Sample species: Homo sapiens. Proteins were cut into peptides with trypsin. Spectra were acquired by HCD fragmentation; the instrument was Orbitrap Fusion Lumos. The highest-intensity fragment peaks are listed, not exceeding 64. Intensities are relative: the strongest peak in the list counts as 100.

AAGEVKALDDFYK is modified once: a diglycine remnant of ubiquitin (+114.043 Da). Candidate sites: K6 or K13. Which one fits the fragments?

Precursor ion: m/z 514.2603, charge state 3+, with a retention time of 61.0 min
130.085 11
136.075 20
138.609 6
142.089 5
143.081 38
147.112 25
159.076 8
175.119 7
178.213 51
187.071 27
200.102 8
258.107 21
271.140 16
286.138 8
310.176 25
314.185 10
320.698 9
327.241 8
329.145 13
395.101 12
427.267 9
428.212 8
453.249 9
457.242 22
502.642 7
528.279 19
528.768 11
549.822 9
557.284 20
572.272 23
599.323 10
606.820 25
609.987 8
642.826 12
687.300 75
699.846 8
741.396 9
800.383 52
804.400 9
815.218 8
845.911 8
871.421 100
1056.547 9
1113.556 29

The modification resides on K6; written in full, AAGEVK[GG]ALDDFYK. The ions y(5) at 687.300, y(6) at 800.383 and y(7) at 871.421 fit K6 and not K13.

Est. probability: 0.99
Identified fragments: y(1)-NH3 130.085 | imm(Y) 136.075 | b(2) 143.081 | y(1) 147.112 | int. GE-CO 159.076 | int. GE 187.071 | b(3) 200.102 | int. AGE 258.107 | int. GEV 286.138 | y(2) 310.176 | int. K[GG]A 314.185 | b(4) 329.145 | int. K[GG]AL 427.267 | b(5) 428.212 | y(3) 457.242 | int. GEVK[GG] 528.279 | y(8)++ 557.284 | y(4) 572.272 | y(9)++ 606.820 | y(5) 687.300 | y(11)++ 699.846 | b(7) 741.396 | y(6) 800.383 | y(7) 871.421 | y(8) 1113.556